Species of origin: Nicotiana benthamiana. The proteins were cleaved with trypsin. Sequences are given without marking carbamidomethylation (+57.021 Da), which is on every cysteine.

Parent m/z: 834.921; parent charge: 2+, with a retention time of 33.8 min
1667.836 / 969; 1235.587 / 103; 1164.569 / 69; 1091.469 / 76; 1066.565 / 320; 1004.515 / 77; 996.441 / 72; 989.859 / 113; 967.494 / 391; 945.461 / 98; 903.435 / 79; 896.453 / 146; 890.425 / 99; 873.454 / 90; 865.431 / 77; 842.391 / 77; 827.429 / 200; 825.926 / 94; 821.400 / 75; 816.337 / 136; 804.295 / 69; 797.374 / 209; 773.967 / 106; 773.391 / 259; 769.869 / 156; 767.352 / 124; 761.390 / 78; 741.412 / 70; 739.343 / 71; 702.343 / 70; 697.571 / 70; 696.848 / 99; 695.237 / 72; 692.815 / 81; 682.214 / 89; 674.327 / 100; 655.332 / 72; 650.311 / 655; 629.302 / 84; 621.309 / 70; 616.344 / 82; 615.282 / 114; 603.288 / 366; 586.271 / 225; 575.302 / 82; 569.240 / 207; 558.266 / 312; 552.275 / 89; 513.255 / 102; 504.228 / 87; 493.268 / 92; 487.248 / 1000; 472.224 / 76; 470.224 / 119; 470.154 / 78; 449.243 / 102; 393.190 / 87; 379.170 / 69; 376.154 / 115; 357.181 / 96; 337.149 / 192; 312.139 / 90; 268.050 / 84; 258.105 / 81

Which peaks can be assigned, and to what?
487.248,y4
650.311,y5 +Y
797.374,y6 +F
896.453,y7 +V
967.494,y8 +A
1066.565,y9 +V
761.390,y14^2
504.228,b5
603.288,b6 +V
702.343,b7 +V
773.391,b8 +A
470.224,y4-NH3
586.271,b6-NH3
1164.569,b11-H2O
825.926,prec-H2O^2

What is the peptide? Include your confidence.
FGGNQVVAVFYPENK, near certain

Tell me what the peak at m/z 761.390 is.
m/z 761.390 is identified as y14^2, representing the last 14 residues (GGNQVVAVFYPENK), charge 2+.

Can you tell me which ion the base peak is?
m/z 487.248 = y4; the last 4 residues (PENK), charge 1+.